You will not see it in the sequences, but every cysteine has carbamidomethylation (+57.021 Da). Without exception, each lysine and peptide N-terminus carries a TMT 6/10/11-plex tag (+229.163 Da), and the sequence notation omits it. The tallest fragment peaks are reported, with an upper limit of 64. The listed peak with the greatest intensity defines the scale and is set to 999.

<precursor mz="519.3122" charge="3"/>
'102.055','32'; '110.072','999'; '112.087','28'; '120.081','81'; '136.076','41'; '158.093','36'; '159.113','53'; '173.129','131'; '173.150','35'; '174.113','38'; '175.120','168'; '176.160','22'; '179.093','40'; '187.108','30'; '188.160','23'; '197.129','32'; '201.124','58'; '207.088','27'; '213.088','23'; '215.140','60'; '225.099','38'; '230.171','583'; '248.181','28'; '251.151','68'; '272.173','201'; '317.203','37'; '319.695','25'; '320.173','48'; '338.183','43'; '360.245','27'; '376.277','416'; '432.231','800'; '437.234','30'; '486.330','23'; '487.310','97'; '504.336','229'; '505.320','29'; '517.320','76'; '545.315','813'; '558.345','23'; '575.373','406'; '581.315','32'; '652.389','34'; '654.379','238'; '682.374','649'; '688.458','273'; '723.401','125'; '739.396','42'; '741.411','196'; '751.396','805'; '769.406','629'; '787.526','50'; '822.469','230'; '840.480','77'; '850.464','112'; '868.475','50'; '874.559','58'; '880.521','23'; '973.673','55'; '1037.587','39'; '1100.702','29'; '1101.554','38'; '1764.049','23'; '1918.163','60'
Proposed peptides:
* SDLHSVLAQK (99%)
Modified residues: only the fixed ones
Formula: C63[13C]8H120N16[15N]2O20
Calculated monoisotopic mass: 1554.9135 Da
Share of listed intensity explained: 80%
Cleavages seen: 9 of 9
Annotated peaks: {"immonium H": 110.072, "int SV-CO": 159.113, "int SV": 187.108, "int HS-H2O": 207.088, "int HS": 225.099, "whole tag": 230.171, "int LH": 251.151, "b1": 317.203, "int LHS-H2O": 320.173, "int LHS": 338.183, "y1": 376.277, "b2": 432.231, "y2-NH3": 487.310, "y2": 504.336, "a3": 517.320, "b3": 545.315, "y3-NH3": 558.345, "y3": 575.373, "a4": 654.379, "b4": 682.374, "y4": 688.458, "a5": 741.411, "b5-H2O": 751.396, "b5": 769.406, "y5": 787.526, "a6": 840.480, "b6-H2O": 850.464, "b6": 868.475, "y6": 874.559}

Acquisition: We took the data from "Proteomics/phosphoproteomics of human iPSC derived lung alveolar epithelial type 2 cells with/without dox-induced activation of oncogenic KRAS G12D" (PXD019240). Organism of origin: Homo sapiens. The enzyme used for digestion was trypsin. The data come from Q Exactive HF-X. Multiply charged fragments may be listed at their singly charged m/z, since the data were charge-deconvoluted.